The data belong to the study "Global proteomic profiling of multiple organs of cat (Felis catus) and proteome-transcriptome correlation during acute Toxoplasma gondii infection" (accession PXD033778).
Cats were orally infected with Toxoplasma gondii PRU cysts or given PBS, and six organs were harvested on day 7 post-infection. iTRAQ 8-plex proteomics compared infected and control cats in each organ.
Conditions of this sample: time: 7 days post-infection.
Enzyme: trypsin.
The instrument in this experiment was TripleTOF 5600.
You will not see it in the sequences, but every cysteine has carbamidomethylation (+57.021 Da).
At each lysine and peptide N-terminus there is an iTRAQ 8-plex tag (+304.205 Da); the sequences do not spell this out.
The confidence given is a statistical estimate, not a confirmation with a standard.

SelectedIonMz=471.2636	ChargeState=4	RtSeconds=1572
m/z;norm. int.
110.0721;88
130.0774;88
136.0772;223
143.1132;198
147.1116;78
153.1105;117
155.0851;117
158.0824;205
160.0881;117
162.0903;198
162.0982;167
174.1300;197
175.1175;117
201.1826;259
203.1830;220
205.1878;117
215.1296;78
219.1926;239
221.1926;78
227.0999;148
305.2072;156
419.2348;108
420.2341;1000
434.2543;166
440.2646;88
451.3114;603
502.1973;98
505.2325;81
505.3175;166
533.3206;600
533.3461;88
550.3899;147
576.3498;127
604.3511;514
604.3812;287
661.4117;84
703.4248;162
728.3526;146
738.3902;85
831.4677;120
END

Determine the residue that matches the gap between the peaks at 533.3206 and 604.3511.
The distance between the peaks is 71.0305, which fits the residue mass of alanine (A), 71.0371.

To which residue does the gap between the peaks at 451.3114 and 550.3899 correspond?
A residue mass of 99.0684, that of valine (V), matches the observed gap of 99.0785.

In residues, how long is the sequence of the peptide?
12 residues long.

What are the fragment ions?
451.3114 [y1 +K] | 550.3899 [y2 +V] | 420.2341 [b1 +D] | 533.3206 [b2 +L] | 604.3511 [b3 +A] | 703.4248 [b4 +V] | 831.4677 [b6 +AG] | 533.3461 [y2-NH3] | 661.4117 [y3-NH3] | 505.3175 [a2] | 576.3498 [a3] | 305.2072 [whole tag]

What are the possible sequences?
DLAVAGPEM[Oxidation]QVK
P(correct): 99%